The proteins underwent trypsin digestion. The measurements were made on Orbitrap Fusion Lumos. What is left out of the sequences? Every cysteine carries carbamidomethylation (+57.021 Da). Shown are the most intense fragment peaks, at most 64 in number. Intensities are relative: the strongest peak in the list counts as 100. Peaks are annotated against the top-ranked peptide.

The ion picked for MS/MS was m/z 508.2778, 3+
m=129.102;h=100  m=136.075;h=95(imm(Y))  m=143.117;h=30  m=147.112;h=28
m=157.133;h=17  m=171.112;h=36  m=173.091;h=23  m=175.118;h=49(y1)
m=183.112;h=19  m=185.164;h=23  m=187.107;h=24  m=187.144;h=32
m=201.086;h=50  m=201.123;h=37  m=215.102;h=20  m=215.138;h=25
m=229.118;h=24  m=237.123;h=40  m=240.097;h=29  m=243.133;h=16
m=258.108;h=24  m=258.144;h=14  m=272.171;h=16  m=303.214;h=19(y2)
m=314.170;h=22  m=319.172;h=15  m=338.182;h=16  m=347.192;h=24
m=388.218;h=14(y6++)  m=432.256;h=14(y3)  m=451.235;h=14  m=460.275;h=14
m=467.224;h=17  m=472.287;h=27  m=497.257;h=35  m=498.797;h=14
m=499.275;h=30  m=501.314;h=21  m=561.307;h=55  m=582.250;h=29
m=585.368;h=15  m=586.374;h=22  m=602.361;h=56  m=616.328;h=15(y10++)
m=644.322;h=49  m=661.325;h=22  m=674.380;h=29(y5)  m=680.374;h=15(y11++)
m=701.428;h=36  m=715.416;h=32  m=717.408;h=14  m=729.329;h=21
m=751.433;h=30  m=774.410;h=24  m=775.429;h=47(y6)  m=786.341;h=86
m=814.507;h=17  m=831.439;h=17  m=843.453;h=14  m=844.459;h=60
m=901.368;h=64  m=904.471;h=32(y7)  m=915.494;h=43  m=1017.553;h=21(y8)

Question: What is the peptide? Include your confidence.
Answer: YKDVLETLEEKR
P(correct): 0.99